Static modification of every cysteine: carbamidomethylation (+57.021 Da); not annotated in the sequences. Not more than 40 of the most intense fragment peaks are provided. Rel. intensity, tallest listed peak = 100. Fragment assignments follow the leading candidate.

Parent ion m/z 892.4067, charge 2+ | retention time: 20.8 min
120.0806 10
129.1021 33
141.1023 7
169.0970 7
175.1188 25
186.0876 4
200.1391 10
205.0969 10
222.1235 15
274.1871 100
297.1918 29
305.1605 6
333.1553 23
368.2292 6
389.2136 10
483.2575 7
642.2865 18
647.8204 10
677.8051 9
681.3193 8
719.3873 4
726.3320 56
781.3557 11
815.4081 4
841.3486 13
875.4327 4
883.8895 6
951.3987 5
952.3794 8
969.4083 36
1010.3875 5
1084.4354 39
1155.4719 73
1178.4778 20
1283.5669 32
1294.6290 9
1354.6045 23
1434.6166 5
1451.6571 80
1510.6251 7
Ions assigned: 175.1188 = y1; 274.1871 = y2; 389.2136 = y3; 681.3193 = y5; 841.3486 = y6; 969.4083 = y7; 1084.4354 = y8; 1155.4719 = y9; 1283.5669 = y10; 642.2865 = y10++; 1354.6045 = y11; 677.8051 = y11++; 1451.6571 = y12; 726.3320 = y12++; 205.0969 = b2; 333.1553 = b3; 815.4081 = b8; 1510.6251 = b13; 951.3987 = y7-H2O; 952.3794 = y7-NH3; 781.3557 = y13-H2O++; 305.1605 = a3; 883.8895 = p-NH3++; 141.1023 = internal-PA-CO; 169.0970 = internal-PA; 186.0876 = internal-GQ; 200.1391 = internal-AK; 297.1918 = internal-PAK; 368.2292 = internal-PAKA; 483.2575 = internal-PAKAD; 120.0806 = Imm-F
Peptide: FGQPAKADQCYEDVR [firm, 99%]
Error: -0.4 ppm
Bonds covered: 12 of 14
Taxon: Homo sapiens
Neutral mass: 1782.799 Da
Order taken from the database: F1-G2, Y11-E12

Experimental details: The sample under study is from Homo sapiens. Recorded for this sample: clinical group: histologically normal; time: adult; material: natural killer cells; extract: basic reversed-phase peptide fractionation; method: basic reversed-phase fractionation, LTQ Orbitrap Elite; fraction: 17. Fragmentation was carried out by HCD.